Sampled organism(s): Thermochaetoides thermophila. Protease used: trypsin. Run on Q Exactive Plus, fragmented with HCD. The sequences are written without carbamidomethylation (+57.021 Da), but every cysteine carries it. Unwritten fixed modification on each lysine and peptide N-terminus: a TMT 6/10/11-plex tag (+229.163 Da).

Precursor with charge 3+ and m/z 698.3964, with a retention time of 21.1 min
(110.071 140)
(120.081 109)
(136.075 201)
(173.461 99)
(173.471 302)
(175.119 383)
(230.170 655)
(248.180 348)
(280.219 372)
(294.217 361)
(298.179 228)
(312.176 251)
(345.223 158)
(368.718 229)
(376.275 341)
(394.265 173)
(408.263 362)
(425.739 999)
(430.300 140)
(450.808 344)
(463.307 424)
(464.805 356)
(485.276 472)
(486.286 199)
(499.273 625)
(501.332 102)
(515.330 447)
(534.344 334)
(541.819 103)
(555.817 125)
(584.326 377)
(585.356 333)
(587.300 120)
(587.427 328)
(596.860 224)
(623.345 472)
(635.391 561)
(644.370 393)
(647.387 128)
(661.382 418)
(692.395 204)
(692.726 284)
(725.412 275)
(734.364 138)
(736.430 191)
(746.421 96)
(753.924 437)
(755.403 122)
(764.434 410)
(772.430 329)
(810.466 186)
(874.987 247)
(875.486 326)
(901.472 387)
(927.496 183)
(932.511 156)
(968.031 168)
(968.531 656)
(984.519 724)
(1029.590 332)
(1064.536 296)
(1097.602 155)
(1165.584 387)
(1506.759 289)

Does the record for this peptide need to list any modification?
No, nothing to report.

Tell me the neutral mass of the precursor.
It is 2092.167 Da, since (m/z − 1.00728) × 3 gives that value.

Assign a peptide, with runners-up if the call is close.
  KPMITYEQGLEVAR (confidence 99%)

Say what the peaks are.
175.119: y_1
345.223: y_3
644.370: y_6
772.430: y_7
901.472: y_8
1064.536: y_9
1165.584: y_10
1506.759: y_13
587.427: b_1
294.217: b_1^2
408.263: b_3^2
464.805: b_4^2
515.330: b_5^2
596.860: b_6^2
661.382: b_7^2
725.412: b_8^2
753.924: b_9^2
810.466: b_10^2
874.987: b_11^2
755.403: y_7-NH3
692.395: precursor-H2O^3
692.726: precursor-NH3^3
136.075: Y immonium
230.170: cleaved tag
875.486: b_11^2 isotope